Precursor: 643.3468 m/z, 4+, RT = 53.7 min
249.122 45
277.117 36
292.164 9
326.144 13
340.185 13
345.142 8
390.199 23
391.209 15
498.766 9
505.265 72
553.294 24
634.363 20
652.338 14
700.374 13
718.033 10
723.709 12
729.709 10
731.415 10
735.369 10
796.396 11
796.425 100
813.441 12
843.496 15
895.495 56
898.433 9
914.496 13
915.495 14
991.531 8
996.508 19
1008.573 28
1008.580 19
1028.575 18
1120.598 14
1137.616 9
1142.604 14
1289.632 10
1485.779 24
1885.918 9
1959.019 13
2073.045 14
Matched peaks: y4 (553.294) | y5 (700.374) | y6 (813.441) | y7 (914.496) | y9 (1142.604) | y12 (1485.779) | y2-H2O (292.164) | y6-NH3 (796.425) | int TQD (345.142) | y7 iso1 (915.495)
Candidates: {"LVTAPLANGTFNTQDLTLFKDYK": "90%"}
Formula: C118H184N28O36 | Error: +5.9 ppm | Cleavages seen: 6 of 22 | Observed mass: 2569.358 Da | Order not shown by the fragments: L1-F11, N12-Q14, D15-L16, K20-K23

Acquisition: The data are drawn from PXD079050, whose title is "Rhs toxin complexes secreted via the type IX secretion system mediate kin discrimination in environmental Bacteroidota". The analysed material came from Chryseobacterium nematophagum. Sample details: material: culture supernatant (secreted proteins); genotype: wild type; time: overnight culture; extract: TCA precipitation. Enzyme used for proteolysis: trypsin. Mass spectrometer: timsTOF HT.